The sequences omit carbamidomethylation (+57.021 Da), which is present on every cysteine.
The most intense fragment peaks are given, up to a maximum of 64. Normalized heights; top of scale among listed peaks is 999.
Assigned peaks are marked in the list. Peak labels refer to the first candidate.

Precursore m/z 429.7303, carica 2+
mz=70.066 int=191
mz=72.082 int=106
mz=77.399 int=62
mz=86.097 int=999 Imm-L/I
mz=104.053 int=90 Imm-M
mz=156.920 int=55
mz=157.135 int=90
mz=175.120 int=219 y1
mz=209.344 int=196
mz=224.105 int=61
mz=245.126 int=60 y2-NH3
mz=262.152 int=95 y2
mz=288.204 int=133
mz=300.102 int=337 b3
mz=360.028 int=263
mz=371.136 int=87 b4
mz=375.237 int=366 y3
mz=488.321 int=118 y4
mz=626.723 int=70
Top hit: [Gln->pyro-Glu]-QGMALLSR
P(correct): 99%
Also possible: none in contention
Formula: C36H63N11O11S
Precursor error: +3.6 ppm
Explained intensity: 66%
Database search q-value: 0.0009
Precursor neutral mass: 857.446 Da
Residues the ladder does not order: Q1-M3

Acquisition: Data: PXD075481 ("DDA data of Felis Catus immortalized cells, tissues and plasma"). The specimen is from Felis catus. Experimental condition: material: brain tissue; health: healthy. The proteins had been digested by trypsin. Acquisition details: instrument Q Exactive HF, fragmentation HCD.